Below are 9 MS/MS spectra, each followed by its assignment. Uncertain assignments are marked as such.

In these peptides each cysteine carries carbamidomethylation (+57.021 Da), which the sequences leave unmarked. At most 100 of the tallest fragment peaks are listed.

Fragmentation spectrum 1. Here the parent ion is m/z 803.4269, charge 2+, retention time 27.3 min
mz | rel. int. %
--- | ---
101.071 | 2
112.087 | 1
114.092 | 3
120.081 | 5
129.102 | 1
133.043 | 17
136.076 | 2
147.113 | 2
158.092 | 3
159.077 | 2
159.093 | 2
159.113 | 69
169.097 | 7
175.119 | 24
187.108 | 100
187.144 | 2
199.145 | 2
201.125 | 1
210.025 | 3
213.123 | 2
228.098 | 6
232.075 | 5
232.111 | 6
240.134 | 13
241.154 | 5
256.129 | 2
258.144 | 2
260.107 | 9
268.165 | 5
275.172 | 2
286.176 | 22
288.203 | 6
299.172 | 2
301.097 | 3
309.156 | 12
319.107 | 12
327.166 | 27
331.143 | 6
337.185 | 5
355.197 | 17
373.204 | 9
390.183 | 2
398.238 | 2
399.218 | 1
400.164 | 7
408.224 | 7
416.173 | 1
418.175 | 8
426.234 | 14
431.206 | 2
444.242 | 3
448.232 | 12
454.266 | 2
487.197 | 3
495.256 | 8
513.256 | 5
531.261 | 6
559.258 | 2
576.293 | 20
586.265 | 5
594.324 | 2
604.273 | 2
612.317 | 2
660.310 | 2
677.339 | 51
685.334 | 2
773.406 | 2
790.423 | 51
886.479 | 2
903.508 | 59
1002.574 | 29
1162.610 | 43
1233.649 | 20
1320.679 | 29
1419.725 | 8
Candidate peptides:
1. SVVSACVLLTQCLR (99%)
Labelled peaks:
Imm-Q 101.071
Imm-R-NH3 112.087
Imm-C(cam) 133.043
y1-NH3 158.092
internal-SA 159.077
a2 159.113
b2-H2O 169.097
y1 175.119
b2 187.108
internal-VV 199.145
internal-AC 232.075
internal-CV-CO 232.111
internal-VSA-H2O 240.134
internal-VSA 258.144
internal-CV 260.107
b3-H2O 268.165
b3 286.176
y2 288.203
internal-SAC-H2O 301.097
internal-SAC 319.107
internal-ACV 331.143
b4-H2O 355.197
b4 373.204
internal-VSAC 418.175
b5-H2O 426.234
y3-NH3 431.206
b5 444.242
y3 448.232
y4-NH3 559.258
y4 576.293
b6-H2O 586.265
b6 604.273
y5-NH3 660.310
y5 677.339
b7-H2O 685.334
y6-NH3 773.406
y6 790.423
y7-NH3 886.479
y7 903.508
y8 1002.574
y9 1162.610
y10 1233.649
y11 1320.679

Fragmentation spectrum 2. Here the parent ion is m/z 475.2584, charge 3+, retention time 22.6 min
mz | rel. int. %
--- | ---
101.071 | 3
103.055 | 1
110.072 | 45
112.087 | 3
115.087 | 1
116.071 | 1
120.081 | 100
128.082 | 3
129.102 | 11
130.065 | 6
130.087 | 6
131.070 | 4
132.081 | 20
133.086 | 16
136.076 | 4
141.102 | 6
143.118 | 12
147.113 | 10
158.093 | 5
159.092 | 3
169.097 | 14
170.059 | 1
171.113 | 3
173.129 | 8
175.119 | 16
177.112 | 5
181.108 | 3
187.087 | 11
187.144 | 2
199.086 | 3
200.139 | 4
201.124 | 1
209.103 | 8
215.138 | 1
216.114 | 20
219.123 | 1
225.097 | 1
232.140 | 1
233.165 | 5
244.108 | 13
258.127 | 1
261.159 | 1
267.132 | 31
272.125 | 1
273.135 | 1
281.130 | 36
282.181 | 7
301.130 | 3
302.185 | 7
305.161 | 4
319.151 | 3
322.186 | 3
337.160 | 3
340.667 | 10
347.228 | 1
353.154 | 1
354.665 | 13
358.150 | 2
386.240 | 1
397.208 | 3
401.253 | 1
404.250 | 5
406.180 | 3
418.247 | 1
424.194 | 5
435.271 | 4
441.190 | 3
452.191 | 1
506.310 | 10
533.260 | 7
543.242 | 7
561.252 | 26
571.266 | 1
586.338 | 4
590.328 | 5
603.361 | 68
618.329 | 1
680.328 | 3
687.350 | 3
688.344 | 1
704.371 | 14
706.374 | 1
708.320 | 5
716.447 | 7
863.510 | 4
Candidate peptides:
1. HAQSHFIPALFR (99%)
Labelled peaks:
Imm-Q 101.071
Imm-H 110.072
Imm-R-NH3 112.087
Imm-F 120.081
internal-PA-CO 141.102
y1-NH3 158.093
internal-PA 169.097
y1 175.119
a2 181.108
b2 209.103
internal-SH 225.097
internal-FI-CO 233.165
internal-FI 261.159
b5-H2O++ 272.125
b5++ 281.130
internal-IPA 282.181
y5++ 302.185
y2-NH3 305.161
b3-H2O 319.151
y2 322.186
b3 337.160
internal-QSH 353.154
b6++ 354.665
b4-H2O 406.180
y3-NH3 418.247
b4 424.194
y3 435.271
y4 506.310
a5 533.260
b5-H2O 543.242
b5 561.252
y5-NH3 586.338
y5 603.361
a6 680.328
b6 708.320
y6 716.447
y7 863.510

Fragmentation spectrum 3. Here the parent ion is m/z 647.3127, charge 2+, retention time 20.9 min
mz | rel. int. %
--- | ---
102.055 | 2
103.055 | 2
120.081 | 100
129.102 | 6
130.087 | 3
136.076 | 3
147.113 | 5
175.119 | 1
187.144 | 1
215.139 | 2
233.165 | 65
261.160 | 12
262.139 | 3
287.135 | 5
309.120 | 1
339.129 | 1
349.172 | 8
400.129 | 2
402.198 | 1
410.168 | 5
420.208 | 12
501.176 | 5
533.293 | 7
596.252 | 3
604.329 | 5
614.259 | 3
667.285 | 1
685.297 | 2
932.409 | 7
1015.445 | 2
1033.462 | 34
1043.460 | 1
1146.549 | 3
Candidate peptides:
1. FLTD(-18.01)ACALASDK (85%)
Labelled peaks:
Imm-F 120.081
y1-H2O 129.102
y1-NH3 130.087
y1 147.113
internal-LT-CO 187.144
internal-LT 215.139
a2 233.165
b2 261.160
y2 262.139
y3 349.172
internal-D(-18.01)ACA 400.129
y4-H2O 402.198
y4 420.208
y5 533.293
y6 604.329
y9 932.409
y10-H2O 1015.445
y10 1033.462
y11 1146.549

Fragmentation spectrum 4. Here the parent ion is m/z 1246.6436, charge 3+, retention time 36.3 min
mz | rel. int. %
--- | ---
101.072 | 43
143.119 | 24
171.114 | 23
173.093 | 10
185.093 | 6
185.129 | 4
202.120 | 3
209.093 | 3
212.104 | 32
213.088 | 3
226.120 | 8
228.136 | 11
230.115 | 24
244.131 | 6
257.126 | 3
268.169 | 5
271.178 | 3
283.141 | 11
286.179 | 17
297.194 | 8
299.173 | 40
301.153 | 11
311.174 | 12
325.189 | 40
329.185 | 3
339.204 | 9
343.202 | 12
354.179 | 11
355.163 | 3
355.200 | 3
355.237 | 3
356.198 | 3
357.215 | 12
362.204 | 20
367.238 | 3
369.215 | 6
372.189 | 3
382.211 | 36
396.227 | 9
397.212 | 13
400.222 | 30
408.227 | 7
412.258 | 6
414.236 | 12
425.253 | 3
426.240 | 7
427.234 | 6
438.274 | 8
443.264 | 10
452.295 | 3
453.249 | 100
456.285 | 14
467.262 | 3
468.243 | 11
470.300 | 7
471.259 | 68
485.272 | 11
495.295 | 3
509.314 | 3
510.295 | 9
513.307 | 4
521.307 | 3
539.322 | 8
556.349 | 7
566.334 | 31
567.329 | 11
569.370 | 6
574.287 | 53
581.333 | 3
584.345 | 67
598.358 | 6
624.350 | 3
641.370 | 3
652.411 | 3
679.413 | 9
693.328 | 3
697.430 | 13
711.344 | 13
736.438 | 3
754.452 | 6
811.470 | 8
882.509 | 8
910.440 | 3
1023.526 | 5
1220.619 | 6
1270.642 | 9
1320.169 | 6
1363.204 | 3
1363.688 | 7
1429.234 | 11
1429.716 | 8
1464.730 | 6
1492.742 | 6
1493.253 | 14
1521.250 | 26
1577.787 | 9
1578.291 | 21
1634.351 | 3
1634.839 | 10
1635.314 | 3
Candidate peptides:
1. AVQTAILGGAMSVVSACVLLTQCLR(+14.02)DLAQHP(+15.99)DGGAK (20%)
2. AVQTAILGGAM(+15.99)SVVSACVLLTQCLRDLAQHPDGGAK(+14.02) (5%)
Localization is not certain.
Labelled peaks, taking the likeliest candidate:
Imm-Q 101.072
a2 143.119
b2 171.114
internal-TA 173.093
internal-AI 185.129
internal-QT-CO 202.120
internal-QT-H2O 212.104
internal-VQ 228.136
internal-QT 230.115
internal-TAI-H2O 268.169
a3 271.178
internal-QTA-H2O 283.141
internal-TAI 286.179
b3 299.173
internal-QTA 301.153
internal-VQT-H2O 311.174
internal-LTQ-H2O 325.189
internal-VQT 329.185
internal-LTQ 343.202
internal-AILG 355.237
internal-VVSA 357.215
b4-H2O 382.211
b4 400.222
internal-QTAI 414.236
a5 443.264
b5-H2O 453.249
internal-LLTQ 456.285
b5 471.259
a6 556.349
b6-H2O 566.334
b6 584.345
b7-H2O 679.413
b7 697.430
b8-H2O 736.438
b8 754.452
b9 811.470
b10 882.509
y22++ 1220.619
y25++ 1363.204
y28++ 1492.742
y28++ isotope 1493.253
y29++ 1521.250
y30++ 1577.787
y30++ isotope 1578.291
y31++ 1634.351
y31++ isotope 1634.839

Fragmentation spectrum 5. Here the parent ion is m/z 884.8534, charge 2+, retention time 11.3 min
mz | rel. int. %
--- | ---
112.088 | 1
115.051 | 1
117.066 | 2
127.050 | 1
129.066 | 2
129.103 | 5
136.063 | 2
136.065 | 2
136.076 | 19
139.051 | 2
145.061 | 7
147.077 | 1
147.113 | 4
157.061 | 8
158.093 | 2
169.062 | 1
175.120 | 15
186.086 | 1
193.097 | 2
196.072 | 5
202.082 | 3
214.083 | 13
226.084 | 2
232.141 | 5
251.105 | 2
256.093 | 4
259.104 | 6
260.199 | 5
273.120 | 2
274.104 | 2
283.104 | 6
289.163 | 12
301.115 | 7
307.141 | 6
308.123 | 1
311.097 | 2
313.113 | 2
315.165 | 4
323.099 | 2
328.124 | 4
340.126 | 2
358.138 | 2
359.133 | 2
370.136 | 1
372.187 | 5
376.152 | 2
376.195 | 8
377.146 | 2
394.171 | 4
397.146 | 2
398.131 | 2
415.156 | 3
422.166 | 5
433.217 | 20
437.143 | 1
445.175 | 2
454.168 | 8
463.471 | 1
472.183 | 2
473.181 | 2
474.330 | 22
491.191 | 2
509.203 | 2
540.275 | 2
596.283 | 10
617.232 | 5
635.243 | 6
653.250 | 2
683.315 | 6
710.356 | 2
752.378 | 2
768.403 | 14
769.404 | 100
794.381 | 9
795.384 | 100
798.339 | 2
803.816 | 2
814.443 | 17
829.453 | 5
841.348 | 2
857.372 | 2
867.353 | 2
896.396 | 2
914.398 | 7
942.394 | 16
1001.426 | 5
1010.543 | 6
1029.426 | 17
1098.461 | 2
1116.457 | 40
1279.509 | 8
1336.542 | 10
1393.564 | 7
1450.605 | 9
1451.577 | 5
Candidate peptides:
1. GSSSGGGYSSGSS(+27.99)SYGSGGR (60%)
2. GSSSGGGYSS(+27.99)GSSSYGSGGR (15%)
Localization is not certain.
Labelled peaks, taking the likeliest candidate:
Imm-R-NH3 112.088
a2 117.066
b2-H2O 127.050
Imm-Y 136.076
b2 145.061
y1-NH3 158.093
y1 175.120
internal-SGG 202.082
b3-H2O 214.083
y2 232.141
internal-SGGG 259.104
y3 289.163
b4-H2O 301.115
internal-GYS 308.123
b5-H2O 358.138
y4 376.195
b6-H2O 415.156
y5 433.217
b7-H2O 472.183
y6 596.283
b8-H2O 635.243
b8 653.250
y7 683.315
y8 798.339
y18-H2O++ 803.816
y9-H2O 867.353
y10 942.394
y11 1029.426
y12 1116.457
y14 1336.542
y15 1393.564

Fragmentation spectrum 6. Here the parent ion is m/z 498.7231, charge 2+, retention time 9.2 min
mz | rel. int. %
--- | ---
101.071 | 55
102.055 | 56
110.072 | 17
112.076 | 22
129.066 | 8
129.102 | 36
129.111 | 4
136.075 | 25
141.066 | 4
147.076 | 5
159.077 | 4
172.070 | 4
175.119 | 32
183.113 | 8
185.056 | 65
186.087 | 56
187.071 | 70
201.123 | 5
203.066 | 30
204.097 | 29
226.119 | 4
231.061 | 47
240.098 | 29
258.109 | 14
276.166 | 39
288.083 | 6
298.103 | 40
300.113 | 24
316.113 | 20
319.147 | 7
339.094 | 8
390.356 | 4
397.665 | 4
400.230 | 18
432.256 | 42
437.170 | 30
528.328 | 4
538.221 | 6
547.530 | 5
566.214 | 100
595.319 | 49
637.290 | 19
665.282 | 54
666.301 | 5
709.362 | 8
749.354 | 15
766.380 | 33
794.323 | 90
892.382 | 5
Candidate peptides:
1. DDGNYK(+27.99)TR (90%)
Labelled peaks:
Imm-Y 136.075
y1 175.119
a2 203.066
b2 231.061
y2 276.166
b3 288.083
y3 432.256
y4 595.319
y5 709.362
y6-NH3 749.354
y6 766.380

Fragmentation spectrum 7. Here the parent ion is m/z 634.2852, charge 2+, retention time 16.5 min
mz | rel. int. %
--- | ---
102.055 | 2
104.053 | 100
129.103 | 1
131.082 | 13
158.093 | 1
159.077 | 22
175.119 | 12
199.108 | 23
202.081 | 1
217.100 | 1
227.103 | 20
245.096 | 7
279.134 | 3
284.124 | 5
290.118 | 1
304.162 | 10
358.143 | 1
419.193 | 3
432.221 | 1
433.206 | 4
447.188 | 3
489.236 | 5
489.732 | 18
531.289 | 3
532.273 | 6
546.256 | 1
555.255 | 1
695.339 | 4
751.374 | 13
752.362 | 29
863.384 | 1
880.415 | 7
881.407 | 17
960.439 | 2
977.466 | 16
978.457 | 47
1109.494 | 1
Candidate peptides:
1. SAMPEGYVQ(+0.98)ER (98%)
Labelled peaks:
Imm-E 102.055
Imm-M 104.053
a2 131.082
y1-NH3 158.093
b2 159.077
y1 175.119
internal-PE-CO 199.108
internal-PE 227.103
internal-PEG 284.124
b3 290.118
y2 304.162
internal-MPE 358.143
y3 433.206
internal-PEGY 447.188
y8++ 489.732
y4 532.273
internal-PEGYV 546.256
y9++ 555.255
y5 695.339
y6 752.362
y7-H2O 863.384
y7 881.407
y8-H2O 960.439
y8 978.457
y9 1109.494

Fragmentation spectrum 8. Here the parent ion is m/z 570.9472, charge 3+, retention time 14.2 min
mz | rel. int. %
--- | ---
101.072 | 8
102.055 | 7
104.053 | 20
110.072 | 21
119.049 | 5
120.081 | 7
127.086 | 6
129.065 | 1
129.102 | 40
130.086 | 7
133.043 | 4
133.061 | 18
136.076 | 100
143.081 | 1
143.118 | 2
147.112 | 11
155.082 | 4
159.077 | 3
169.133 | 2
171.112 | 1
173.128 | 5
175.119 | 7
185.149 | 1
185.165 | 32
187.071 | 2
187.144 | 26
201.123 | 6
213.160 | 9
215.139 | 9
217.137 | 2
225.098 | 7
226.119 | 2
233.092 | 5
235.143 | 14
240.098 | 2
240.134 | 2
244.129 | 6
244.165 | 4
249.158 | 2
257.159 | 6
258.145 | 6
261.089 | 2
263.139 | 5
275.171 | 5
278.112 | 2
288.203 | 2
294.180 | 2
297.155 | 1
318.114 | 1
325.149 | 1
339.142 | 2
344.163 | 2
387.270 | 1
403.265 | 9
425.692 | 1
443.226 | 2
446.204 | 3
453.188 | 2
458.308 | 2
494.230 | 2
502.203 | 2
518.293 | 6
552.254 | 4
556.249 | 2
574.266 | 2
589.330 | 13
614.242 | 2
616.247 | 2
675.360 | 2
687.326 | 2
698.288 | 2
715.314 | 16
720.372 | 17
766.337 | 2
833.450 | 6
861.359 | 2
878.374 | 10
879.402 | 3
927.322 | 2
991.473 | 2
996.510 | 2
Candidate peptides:
1. YNSHNVYIMADKQK (99%)
Labelled peaks:
Imm-Q 101.072
Imm-M 104.053
Imm-H 110.072
y1-H2O 129.102
y1-NH3 130.086
Imm-Y 136.076
y1 147.112
internal-AD-CO 159.077
internal-AD 187.071
internal-SH 225.098
internal-VY-CO 235.143
internal-DK 244.129
y2-H2O 257.159
y2-NH3 258.145
b2-NH3 261.089
internal-VY 263.139
y2 275.171
b2 278.112
internal-NSH 339.142
y3 403.265
internal-ADKQ 443.226
internal-MADK 446.204
b4 502.203
y4 518.293
y5 589.330
b5 616.247
b6-NH3 698.288
b6 715.314
y6 720.372
y7 833.450
b7-NH3 861.359
b7 878.374
b8 991.473
y8 996.510

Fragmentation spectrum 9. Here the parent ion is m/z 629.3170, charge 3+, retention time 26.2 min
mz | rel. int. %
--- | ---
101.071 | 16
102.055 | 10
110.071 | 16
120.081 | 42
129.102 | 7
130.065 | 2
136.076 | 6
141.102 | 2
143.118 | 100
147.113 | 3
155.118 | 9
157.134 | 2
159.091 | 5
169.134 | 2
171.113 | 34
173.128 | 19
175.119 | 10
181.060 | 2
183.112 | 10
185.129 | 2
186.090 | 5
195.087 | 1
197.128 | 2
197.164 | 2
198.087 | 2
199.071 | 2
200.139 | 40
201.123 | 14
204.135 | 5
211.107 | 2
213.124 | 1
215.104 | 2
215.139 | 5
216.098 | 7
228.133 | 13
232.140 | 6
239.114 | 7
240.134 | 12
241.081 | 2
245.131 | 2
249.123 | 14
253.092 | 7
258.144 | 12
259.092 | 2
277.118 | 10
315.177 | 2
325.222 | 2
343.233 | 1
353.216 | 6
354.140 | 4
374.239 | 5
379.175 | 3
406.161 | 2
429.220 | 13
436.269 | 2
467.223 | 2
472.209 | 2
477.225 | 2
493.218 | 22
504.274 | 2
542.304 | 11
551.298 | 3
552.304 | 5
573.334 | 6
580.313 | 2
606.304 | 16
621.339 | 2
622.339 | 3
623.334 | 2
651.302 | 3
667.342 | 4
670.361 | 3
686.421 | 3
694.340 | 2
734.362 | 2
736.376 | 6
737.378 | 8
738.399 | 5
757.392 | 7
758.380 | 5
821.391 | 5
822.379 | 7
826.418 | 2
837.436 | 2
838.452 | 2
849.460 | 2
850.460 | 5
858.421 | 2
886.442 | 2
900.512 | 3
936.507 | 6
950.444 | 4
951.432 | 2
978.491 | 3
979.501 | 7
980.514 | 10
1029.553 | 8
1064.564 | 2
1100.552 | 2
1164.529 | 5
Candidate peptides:
1. GLSILTHDVQ(+0.98)SQLNM(+15.99)GR (90%)
2. GLSILTHDVQSQ(+0.98)LNM(+15.99)GR (5%)
Localization is not certain.
Labelled peaks, taking the likeliest candidate:
Imm-Q 101.071
Imm-H 110.071
a2 143.118
b2 171.113
y1 175.119
y2 232.140
b3-H2O 240.134
b3 258.144
y3-CH4SO 315.177
b4-H2O 353.216
internal-THD 354.140
y3 379.175
y4-CH4SO 429.220
internal-LTHD 467.223
y4 493.218
y5-CH4SO 542.304
y5 606.304
y11++ 651.302
y6-CH4SO 670.361
y6 734.362
y7-CH4SO 757.392
y7 821.391
y15-CH4SO++ 826.418
b8 837.436
y15++ 858.421
y8-CH4SO 886.442
b9 936.507
y8 950.444
y10 1164.529

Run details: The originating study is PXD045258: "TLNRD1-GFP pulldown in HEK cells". This one is from Homo sapiens. Recorded for this sample: strain: HEK293T; material: cell lysate; genotype: transient expression of GFP-TLNRD1; treatment: GFP-TLNRD1 bait; medium: DMEM with 10% fetal bovine serum; extract: GFP-Trap pulldown. The peptides come from proteins digested with trypsin. Precursors were fragmented using HCD; instrument: Orbitrap Fusion Lumos.